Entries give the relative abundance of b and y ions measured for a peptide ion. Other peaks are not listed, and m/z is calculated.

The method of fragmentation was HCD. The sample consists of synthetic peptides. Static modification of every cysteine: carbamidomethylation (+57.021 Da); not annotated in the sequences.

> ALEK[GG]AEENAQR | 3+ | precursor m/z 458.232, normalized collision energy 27
175.1190 26 y1
185.1284 78 b2
244.6324 5 y4^2+
303.1775 38 y2
314.1767 16 b5^2+
374.2146 60 y3
443.2193 14 b7^2+
488.2576 95 y4
530.2625 75 y8^2+
556.3090 9 b4
594.7838 69 y9^2+
617.3002 85 y5
627.3461 9 b5
651.3259 15 y10^2+
746.3428 63 y6
756.3887 9 b6
817.3799 100 y7

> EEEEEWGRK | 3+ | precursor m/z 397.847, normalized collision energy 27
147.1128 10 y1
180.6213 18 y3^2+
259.0925 27 b2
273.6610 55 y4^2+
303.2139 5 y2
338.1823 30 y5^2+
360.2354 100 y3
388.1351 8 b3
402.7036 55 y6^2+
467.2249 92 y7^2+
531.7462 15 y8^2+
546.3147 83 y4
675.3573 40 y5
804.3999 8 y6

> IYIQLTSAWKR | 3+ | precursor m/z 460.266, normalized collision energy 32
175.1190 37 y1
245.1503 1 y3^2+
277.1547 55 b2
280.6688 1 y4^2+
303.2139 11 y2
324.1848 10 y5^2+
374.7086 12 y6^2+
390.2387 3 b3
431.2507 14 y7^2+
489.2932 19 y3
495.2800 26 y8^2+
518.2973 4 b4
551.8220 29 y9^2+
560.3303 19 y4
633.3537 11 y10^2+
647.3624 53 y5
748.4100 93 y6
861.4941 100 y7
989.5527 40 y8

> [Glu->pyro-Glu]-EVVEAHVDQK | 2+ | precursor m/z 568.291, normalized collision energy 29
147.1128 29 y1
211.1077 4 b2
275.1714 100 y2
310.1761 46 b3
313.6665 6 y5^2+
349.1850 17 y6^2+
390.1983 31 y3
413.7063 26 y7^2+
439.2187 24 b4
463.2405 37 y8^2+
489.2667 25 y4
510.2558 4 b5
512.7747 1 y9^2+
626.3256 32 y5
647.3148 23 b6
697.3628 30 y6
746.3832 11 b7
826.4053 21 y7
861.4101 69 b8
925.4738 4 y8
989.4687 10 b9

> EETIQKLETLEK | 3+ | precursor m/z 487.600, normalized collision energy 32
147.1128 44 y1
245.6472 2 y4^2+
259.0925 10 b2
276.1554 26 y2
360.1401 1 b3
366.7105 3 y6^2+
389.2395 20 y3
430.7580 21 y7^2+
473.2242 4 b4
490.2871 36 y4
494.7873 15 y8^2+
551.3293 22 y9^2+
601.8531 30 y10^2+
619.3297 34 y5
666.3745 4 y11^2+
732.4138 100 y6
860.5088 21 y7
988.5673 11 y8

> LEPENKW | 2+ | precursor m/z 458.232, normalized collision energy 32
205.0972 20 y1
243.1339 40 b2
333.1921 17 y2
337.1689 100 y5^2+
447.2350 25 y3
576.2776 15 y4
673.3304 83 y5

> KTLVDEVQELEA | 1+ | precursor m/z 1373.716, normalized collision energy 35
219.0975 2 y2
230.1499 13 b2
332.1816 2 y3
343.2340 13 b3
442.3024 49 b4
461.2242 2 y4
557.3293 75 b5
589.2828 5 y5
686.3719 76 b6
785.4404 100 b7
913.4989 46 b8
1042.5415 59 b9
1155.6256 45 b10
1284.6682 25 b11